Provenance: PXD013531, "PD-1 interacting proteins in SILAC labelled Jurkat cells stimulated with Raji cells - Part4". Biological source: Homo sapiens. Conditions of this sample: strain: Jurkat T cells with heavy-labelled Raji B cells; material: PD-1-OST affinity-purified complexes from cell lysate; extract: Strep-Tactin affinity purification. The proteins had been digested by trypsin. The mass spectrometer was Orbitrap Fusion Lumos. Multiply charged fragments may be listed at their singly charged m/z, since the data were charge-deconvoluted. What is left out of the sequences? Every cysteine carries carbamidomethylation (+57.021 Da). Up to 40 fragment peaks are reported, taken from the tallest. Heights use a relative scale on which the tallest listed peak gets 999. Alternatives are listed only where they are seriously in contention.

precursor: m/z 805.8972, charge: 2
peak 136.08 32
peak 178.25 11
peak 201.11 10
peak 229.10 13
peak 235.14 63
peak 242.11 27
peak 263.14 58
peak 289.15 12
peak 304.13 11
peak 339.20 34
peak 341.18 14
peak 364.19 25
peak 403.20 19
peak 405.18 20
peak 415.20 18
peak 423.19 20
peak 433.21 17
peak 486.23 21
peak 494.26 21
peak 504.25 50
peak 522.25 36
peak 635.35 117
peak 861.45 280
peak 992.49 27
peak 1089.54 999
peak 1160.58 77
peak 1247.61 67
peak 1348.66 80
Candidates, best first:
* YVTSAPMPEPQAPGR[Label:13C(6)15N(4)] - very strong, 99%
Monoisotopic mass: 1609.7798 Da
Error: +0.0 ppm
Intensity explained: 92%
Backbone bonds with an ion: 8 of 14
Precursor neutral mass: 1609.780 Da
Assigned peaks: y10 (1089.54); y8 (861.45); y6 (635.35); y13 (1348.66); y11 (1160.58); y12 (1247.61); a2 (235.14); b2 (263.14); b5-18 (504.25); b5 (522.25); y3 (339.20); imm Y (136.08); y9 (992.49); b3 (364.19); a5 (494.26); b4-18 (433.21); int PM (229.10); int PM-28 (201.11)